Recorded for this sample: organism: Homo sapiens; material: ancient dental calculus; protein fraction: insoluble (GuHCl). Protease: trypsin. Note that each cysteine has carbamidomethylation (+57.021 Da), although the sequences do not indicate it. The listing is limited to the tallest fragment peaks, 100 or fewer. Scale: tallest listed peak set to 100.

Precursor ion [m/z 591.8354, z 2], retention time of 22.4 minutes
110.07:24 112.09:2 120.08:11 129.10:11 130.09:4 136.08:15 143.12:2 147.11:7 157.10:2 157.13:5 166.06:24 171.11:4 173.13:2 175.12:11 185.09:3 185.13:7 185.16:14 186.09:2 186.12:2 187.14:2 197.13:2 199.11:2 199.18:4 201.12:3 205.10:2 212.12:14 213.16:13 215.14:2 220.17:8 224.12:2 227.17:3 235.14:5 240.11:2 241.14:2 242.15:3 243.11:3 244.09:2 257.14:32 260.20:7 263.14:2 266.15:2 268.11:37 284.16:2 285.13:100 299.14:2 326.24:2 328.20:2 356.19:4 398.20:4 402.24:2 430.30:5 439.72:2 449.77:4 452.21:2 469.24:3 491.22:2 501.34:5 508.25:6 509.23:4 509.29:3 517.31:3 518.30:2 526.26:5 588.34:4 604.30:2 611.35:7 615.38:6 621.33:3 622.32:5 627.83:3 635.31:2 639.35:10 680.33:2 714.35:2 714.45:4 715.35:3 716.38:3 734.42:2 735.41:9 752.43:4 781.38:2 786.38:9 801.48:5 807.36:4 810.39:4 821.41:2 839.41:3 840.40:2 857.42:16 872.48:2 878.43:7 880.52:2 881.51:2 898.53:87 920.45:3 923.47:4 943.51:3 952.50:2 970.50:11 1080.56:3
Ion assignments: immonium H 110.07, immonium F 120.08, y1-H2O 129.10, y1-NH3 130.09, int GI-CO 143.12, y1 147.11, int PS-CO 157.10, int GI 171.11, int PS 185.09, int NA 186.09, int II-CO 199.18, int II 227.17, int AGI 242.15, int NAG 243.11, a2 257.14, y2 260.20, int PSV-H2O 266.15, int PSV 284.16, b2 285.13, int NAGI 356.19, int PSVN 398.20, y4 430.30, y9^2 449.77, int PSVNA 469.24, y5 501.34, y10-H2O^2 509.29, y10^2 518.30, int PSVNAG 526.26, y6 615.38, y7 714.45, y8 801.48, b8 810.39, y9-H2O 880.52, y9-NH3 881.51, y9 898.53, b9 923.47
Candidate: FHPSVNAGIIK, probability 0.99
Modifications: none; Chemical formula: C55H87N15O14; Mass error: +0.5 ppm; Matched intensity: 53%; Bond coverage: 10 of 10; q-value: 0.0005; Neutral mass: 1181.656 Da; Residues whose order the peaks leave open: none